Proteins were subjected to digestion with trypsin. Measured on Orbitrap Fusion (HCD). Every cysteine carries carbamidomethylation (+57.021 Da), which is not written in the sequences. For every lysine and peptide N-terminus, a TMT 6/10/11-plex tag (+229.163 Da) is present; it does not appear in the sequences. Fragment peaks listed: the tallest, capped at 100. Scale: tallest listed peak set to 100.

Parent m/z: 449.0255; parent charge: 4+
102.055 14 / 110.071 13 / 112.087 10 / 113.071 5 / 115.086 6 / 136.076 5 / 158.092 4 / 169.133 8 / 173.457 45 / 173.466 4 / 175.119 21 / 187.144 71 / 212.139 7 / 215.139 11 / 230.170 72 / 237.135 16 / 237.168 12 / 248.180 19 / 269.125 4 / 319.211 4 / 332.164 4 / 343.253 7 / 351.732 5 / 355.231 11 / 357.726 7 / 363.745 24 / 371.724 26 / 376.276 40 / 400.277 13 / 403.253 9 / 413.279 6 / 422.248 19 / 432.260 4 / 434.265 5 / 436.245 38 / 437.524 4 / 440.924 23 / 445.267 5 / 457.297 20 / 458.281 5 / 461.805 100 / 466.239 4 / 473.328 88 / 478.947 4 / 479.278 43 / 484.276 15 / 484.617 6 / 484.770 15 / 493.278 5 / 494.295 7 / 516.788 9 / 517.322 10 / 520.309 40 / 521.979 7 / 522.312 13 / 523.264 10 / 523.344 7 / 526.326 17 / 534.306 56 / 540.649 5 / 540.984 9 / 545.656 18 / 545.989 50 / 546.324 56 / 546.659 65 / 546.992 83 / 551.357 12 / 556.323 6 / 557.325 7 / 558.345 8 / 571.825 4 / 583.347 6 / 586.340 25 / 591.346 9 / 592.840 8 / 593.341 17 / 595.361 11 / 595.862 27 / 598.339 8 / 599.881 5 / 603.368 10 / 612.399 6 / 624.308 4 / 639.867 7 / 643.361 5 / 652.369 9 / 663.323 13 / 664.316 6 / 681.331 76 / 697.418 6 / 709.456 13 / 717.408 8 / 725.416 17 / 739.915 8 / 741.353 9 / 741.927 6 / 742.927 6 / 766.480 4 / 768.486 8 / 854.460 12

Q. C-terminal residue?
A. Lysine [K].

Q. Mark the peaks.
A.
y(1) +K 376.276
y(2) +P 473.328
y(2)²⁺ 237.168
y(4)²⁺ +PR 363.745
y(5)²⁺ +V 413.279
y(6)²⁺ +P 461.805
y(7)²⁺ +E 526.326
y(8)³⁺ +R 403.253
b(1) +L 343.253
b(2) +G 400.277
b(3) +G 457.297
b(4) +E 586.340
b(5)²⁺ +R 371.724
b(6)²⁺ +E 436.245
b(7)²⁺ +P 484.770
b(8)²⁺ +V 534.306
b(10)³⁺ +PR 440.924
y(3)-NH3 612.399
y(4)-NH3 709.456
y(4)-NH3²⁺ 355.231
y(7)-H2O²⁺ 517.322
y(8)-NH3²⁺ 595.862
y(11)-NH3²⁺ 717.408
b(5)-NH3 725.416
b(6)-NH3 854.460
b(10)-NH3²⁺ 652.369
a(4) 558.345
immonium E 102.055
immonium R-NH3 112.087
cleaved tag 230.170

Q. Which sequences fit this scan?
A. LGGEREPVPRPK
P(correct): 99%

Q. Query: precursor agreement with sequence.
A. The mass error is +0.2 ppm, as the calculated m/z is 449.0254.